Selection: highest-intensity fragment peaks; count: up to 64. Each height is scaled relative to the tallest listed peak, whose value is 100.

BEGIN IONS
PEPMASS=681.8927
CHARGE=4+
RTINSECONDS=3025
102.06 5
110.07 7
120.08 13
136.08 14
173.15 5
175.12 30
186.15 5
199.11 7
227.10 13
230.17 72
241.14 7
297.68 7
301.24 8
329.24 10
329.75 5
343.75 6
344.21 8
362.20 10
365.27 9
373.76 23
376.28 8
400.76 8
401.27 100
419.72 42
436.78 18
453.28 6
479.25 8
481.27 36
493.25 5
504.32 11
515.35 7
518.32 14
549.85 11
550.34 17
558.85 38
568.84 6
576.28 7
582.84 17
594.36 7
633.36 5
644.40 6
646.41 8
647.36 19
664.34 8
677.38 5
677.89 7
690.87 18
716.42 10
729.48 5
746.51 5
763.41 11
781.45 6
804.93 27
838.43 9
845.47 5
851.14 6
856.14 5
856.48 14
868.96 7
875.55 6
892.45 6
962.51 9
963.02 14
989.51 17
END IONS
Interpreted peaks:
* 175.12 = y1
* 746.51 = y4
* 373.76 = y4^2
* 875.55 = y5
* 558.85 = y7^2
* 716.42 = y10^2
* 845.47 = y12^2
* 962.51 = y14^2
* 329.24 = b1
* 343.75 = b2^2
* 401.27 = b3^2
* 436.78 = b4^2
* 518.32 = b5^2
* 582.84 = b6^2
* 647.36 = b7^2
* 690.87 = b8^2
* 804.93 = b10^2
* 868.96 = b11^2
* 515.35 = y2-NH3
* 729.48 = y4-NH3
* 549.85 = y7-H2O^2
* 550.34 = y7-NH3^2
* 301.24 = a1
* 677.38 = precursor-H2O^4
* 102.06 = immonium E
* 136.08 = immonium Y
* 230.17 = cleaved tag
* 963.02 = y14^2+i
Rank 1: [TMT6plex]-VK[TMT6plex]N[Deamidated]AYEESLDQLETLK[TMT6plex]R
Assignment confidence: secure, 99%
PTMs: a TMT 6/10/11-plex tag on the N-terminus, a TMT 6/10/11-plex tag on K2, deamidation on N3 and a TMT 6/10/11-plex tag on K16 | Calculated mass: 2723.5314 Da | Precursor mass error: +3.8 ppm | Bonds covered: 13 of 16 | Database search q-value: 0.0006 | Protein: Myosin-4 (Myh4, Q5SX39) | Neutral mass: 2723.542 Da

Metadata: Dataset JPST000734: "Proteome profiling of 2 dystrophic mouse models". The sample was sourced from Mus musculus. Sample details: strain: C57BL/6 background; material: tibialis anterior muscle; health: mixed: healthy and Duchenne muscular dystrophy models; time: 16 weeks of age; multiplexed genotypes: wild type, mdx, mdx52 (3 mice each); fraction: IEF fraction 56. Digestion of the proteins employed trypsin. Data were collected with HCD fragmentation on Q Exactive.